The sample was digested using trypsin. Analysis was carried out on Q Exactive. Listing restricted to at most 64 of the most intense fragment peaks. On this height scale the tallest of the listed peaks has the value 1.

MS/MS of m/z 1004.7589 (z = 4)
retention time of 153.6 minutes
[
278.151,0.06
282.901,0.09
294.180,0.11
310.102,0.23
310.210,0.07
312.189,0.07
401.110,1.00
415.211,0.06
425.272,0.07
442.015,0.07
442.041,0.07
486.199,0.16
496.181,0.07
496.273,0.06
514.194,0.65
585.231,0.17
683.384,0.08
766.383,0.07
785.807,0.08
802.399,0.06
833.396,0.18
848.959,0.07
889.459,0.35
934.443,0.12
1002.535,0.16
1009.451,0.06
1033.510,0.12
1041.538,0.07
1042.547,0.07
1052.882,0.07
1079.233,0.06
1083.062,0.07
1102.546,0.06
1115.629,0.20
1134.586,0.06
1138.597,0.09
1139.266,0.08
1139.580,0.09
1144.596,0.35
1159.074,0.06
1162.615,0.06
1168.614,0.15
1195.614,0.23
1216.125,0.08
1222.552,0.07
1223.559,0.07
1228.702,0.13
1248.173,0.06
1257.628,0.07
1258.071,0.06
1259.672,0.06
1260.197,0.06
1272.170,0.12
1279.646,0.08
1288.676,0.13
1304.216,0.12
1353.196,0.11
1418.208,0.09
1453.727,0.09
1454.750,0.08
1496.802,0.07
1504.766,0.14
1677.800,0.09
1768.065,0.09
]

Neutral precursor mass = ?
The m/z less the proton mass (1.00728), all multiplied by 4, is 4015.006 Da.

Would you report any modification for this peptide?
Yes. What should be reported: cyclisation to pyroglutamate on the N-terminus and carbamidomethylation on C2.

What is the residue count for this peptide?
35 residues in total.

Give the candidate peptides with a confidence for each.
(pyro)-QC(cam)ELAPTLLTAMEGKPQPQQDSLMHLLIPTLYHMK, probability 99%

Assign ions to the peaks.
y2	278.151
internal PTL-H2O	294.180
internal PTL	312.189
b3	401.110
y3	415.211
internal PTLL	425.272
a4	486.199
b4-H2O	496.181
b4	514.194
b5	585.231
y11 2+	683.384
y14 2+	848.959
y7	889.459
y8	1002.535
y18 2+	1083.062
y9	1115.629
y30 3+	1144.596
y20 2+	1195.614
y10	1228.702
y21 2+	1259.672
y22-NH3 2+	1279.646
y24 2+	1418.208
y25 2+	1453.727
y12	1496.802

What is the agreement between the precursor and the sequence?
Theoretical m/z 1004.7593; mass error -0.4 ppm.

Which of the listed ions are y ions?
y2, y3, y7, y8, y9, y10, y11, y12, y14, y18, y20, y21, y24, y25 and y30.

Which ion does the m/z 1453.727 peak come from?
Identity of m/z 1453.727: y25 2+ - the last 25 residues (AMEGKPQPQQDSLMHLLIPTLYHMK), charge 2+.